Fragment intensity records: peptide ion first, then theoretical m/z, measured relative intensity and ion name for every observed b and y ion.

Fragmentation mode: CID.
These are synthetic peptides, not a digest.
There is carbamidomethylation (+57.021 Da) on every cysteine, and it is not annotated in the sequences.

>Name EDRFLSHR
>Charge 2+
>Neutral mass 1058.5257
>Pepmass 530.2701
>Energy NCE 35
mass intensity annotation
175.119 13 y1
245.077 2 b2
312.178 1 y2
330.185 3 y5++
331.169 4 b5++
374.685 1 b6++
399.210 9 y3
401.178 7 b3
408.235 5 y6++
443.214 8 b7++
465.749 15 y7++
512.294 100 y4
659.362 4 y5
661.330 26 b5
748.362 2 b6
815.464 2 y6
885.421 14 b7
930.490 1 y7
//

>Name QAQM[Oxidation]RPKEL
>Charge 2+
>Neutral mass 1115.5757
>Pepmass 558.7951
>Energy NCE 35
mass intensity annotation
200.103 5 b2
261.145 7 y2
328.162 7 b3
364.679 2 b6++
389.239 1 y3
395.218 2 y6++
428.727 20 b7++
459.247 23 y7++
475.197 10 b4
486.292 42 y4
493.248 100 b8++
494.766 36 y8++
631.298 21 b5
642.393 20 y5
728.351 4 b6
789.429 23 y6
856.446 10 b7
917.487 27 y7
985.488 2 b8
//

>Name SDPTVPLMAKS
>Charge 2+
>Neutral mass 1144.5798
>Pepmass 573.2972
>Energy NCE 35
mass intensity annotation
203.066 1 b2
234.145 3 y2
275.157 1 y5++
300.119 1 b3
305.182 1 y3
323.683 1 y6++
373.217 1 y7++
401.167 1 b4
436.222 1 y4
472.268 100 y9++
500.235 11 b5
520.776 11 b10++
529.781 2 y10++
549.307 1 y5
597.288 1 b6
646.359 22 y6
710.372 1 b7
745.428 2 y7
841.412 2 b8
846.475 1 y8
912.450 4 b9
943.528 4 y9
1040.544 1 b10
1058.555 1 y10
//

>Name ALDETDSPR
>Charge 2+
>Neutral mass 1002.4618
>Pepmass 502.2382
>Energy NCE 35
mass intensity annotation
175.119 1 y1
185.128 19 b2
272.172 13 y2
288.143 1 y5++
300.155 11 b3
352.664 1 y6++
359.204 15 y3
410.178 7 y7++
429.198 15 b4
466.720 6 y8++
474.231 25 y4
530.246 11 b5
575.278 31 y5
645.273 10 b6
704.321 19 y6
732.305 8 b7
819.348 100 y7
829.357 1 b8
932.432 1 y8
//

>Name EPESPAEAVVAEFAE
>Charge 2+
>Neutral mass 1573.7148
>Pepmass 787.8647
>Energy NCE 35
mass intensity annotation
219.098 1 y2
227.103 1 b2
356.145 2 b3
366.166 34 y3
443.177 3 b4
495.209 22 y4
540.230 1 b5
566.246 60 y5
611.267 7 b6
665.314 64 y6
740.310 22 b7
764.383 19 y7
811.347 16 b8
835.420 23 y8
910.415 76 b9
964.462 4 y9
1009.484 100 b10
1035.499 1 y10
1080.521 45 b11
1132.552 8 y11
1209.563 97 b12
1219.584 4 y12
1348.627 1 y13
1356.632 21 b13
1427.669 3 b14
1445.679 1 y14
//

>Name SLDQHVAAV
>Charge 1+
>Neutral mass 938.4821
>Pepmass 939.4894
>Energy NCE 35
mass intensity annotation
444.209 1 b4
496.288 4 y5
581.268 19 b5
624.346 5 y6
680.336 97 b6
739.373 5 y7
751.373 56 b7
822.410 100 b8
//

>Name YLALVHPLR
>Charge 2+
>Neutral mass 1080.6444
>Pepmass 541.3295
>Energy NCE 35
mass intensity annotation
175.119 3 y1
261.661 5 y4++
277.155 23 b2
288.203 1 y2
311.195 6 y5++
348.192 34 b3
349.205 4 b6++
367.737 9 y6++
385.256 46 y3
403.256 76 y7++
454.274 1 b8++
459.798 12 y8++
461.276 23 b4
522.315 100 y4
560.344 16 b5
621.383 63 y5
697.403 33 b6
734.467 28 y6
794.456 1 b7
805.504 59 y7
907.540 7 b8
918.588 1 y8
//

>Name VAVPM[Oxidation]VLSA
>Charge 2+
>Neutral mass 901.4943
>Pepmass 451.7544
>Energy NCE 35
mass intensity annotation
171.113 18 b2
177.087 29 y2
270.181 34 b3
290.171 9 y3
389.239 28 y4
514.269 24 b5
536.275 3 y5
613.338 20 b6
633.328 100 y6
726.422 75 b7
732.396 5 y7
813.454 37 b8
//

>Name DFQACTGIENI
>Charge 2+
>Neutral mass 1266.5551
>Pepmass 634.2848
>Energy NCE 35
mass intensity annotation
246.145 15 y2
263.103 6 b2
375.187 23 y3
391.161 15 b3
462.198 30 b4
488.271 14 y4
545.293 31 y5
622.229 100 b5
646.341 55 y6
723.277 27 b6
780.298 17 b7
806.371 34 y7
877.408 40 y8
893.382 54 b8
1005.467 8 y9
1022.425 34 b9
1136.468 18 b10
1152.535 1 y10
//

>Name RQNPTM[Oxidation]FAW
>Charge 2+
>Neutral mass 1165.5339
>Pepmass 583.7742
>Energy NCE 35
mass intensity annotation
205.097 28 y1
276.134 9 y2
285.167 2 b2
299.159 1 b5++
372.677 1 b6++
399.210 14 b3
423.203 16 y3
446.211 7 b7++
481.729 100 b8++
496.263 1 b4
570.238 5 y4
597.310 4 b5
671.286 1 y5
744.346 28 b6
768.339 12 y6
882.381 3 y7
891.414 15 b7
962.451 88 b8
1010.440 1 y8
//

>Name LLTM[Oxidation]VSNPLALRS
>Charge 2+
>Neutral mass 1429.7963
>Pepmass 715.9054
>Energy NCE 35
mass intensity annotation
227.175 2 b2
262.151 19 y2
328.223 4 b3
375.235 28 y3
429.246 1 y8++
446.272 35 y4
475.258 7 b4
552.298 7 y10++
559.356 3 y5
574.327 27 b5
602.821 97 y11++
656.409 82 y6
659.363 11 y12++
661.359 10 b6
663.384 60 b12++
770.452 36 y7
775.402 24 b7
857.484 100 y8
872.455 2 b8
956.552 35 y9
985.539 17 b9
1056.576 21 b10
1103.588 13 y10
1169.660 19 b11
1204.635 13 y11
1317.719 1 y12
//